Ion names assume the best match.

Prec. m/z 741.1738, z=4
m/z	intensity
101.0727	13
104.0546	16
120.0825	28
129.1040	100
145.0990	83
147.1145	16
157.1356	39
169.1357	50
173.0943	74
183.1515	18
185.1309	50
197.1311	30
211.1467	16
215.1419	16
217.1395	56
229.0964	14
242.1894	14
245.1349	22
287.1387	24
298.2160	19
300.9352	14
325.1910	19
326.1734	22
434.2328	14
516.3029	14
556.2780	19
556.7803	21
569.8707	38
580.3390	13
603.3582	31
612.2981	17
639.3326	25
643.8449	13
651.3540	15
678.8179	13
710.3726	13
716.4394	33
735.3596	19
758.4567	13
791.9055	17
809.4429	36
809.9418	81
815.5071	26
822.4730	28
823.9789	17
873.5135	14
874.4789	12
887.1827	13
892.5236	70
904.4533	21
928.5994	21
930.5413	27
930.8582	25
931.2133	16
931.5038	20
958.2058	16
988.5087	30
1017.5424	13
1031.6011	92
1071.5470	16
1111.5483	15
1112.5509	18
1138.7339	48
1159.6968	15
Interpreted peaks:
| m/z | ion |
|---|---|
| 147.1145 | y1 |
| 651.3540 | y6 |
| 1031.6011 | y10 |
| 516.3029 | y10²⁺ |
| 1159.6968 | y11 |
| 758.4567 | y15²⁺ |
| 823.9789 | y16²⁺ |
| 873.5135 | y17²⁺ |
| 822.4730 | y24³⁺ |
| 892.5236 | y26³⁺ |
| 930.5413 | y27³⁺ |
| 173.0943 | b2 |
| 287.1387 | b3 |
| 129.1040 | y1-H2O |
| 145.0990 | a2 |
| 325.1910 | internal-NPL |
| 101.0727 | immonium Q |
| 104.0546 | immonium M |
| 120.0825 | immonium F |
Matches:
- TANPLGNINHAIVMGSVIKPAVLATGFQK 90%
PTMs: none
Elemental formula: C133H221N37O37S
Calculated monoisotopic mass: 2960.6270 Da
Mass error: +13.2 ppm
Backbone bonds with an ion: 10 of 28
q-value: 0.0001
From protein: Penicillin-binding protein 2 (KII88_02295, A0AB35FXR7)
Position in protein: 373-401
Order taken from the database: T1-A2, P4-L5, G6-I12, G15-I18, P20-L23, A24-Q28
Another precursor seems to contribute: LMNNEPVQYILGHAPFYGR/3 at m/z 740.38, with b2 245.1349, y5 639.3326, y6 710.3726, y8 904.4533, y9 1017.5424

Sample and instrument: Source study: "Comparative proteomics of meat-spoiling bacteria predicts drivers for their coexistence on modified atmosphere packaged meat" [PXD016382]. Sample details: material: bacterial cells; medium: meat simulation medium; time: exponential growth phase. Digestion: trypsin. Spectra were recorded on Q Exactive HF-X using HCD fragmentation.